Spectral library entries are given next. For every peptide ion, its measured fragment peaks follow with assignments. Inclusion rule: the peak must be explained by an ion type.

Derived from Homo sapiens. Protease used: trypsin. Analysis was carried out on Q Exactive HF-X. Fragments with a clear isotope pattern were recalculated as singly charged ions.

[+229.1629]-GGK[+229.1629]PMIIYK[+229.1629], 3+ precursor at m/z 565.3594
1694.064 / 100 parent
230.170 / 23 tag ion
1042.648 / 20 b6
929.564 / 19 b5
539.339 / 15 y2
1155.732 / 15 b7
1014.653 / 15 a6
993.600 / 11 y6
376.276 / 11 y1
652.423 / 11 y3
901.569 / 9 a5
701.471 / 9 b3
673.476 / 8 a3
765.507 / 5 y4
1318.795 / 4 b8
1127.737 / 3 a7
342.184 / 2 internal-PMI
1407.882 / 2 y8
896.549 / 2 y5
1290.802 / 2 a8
287.191 / 1 b1
344.213 / 1 b2
Confidence in the match: near certain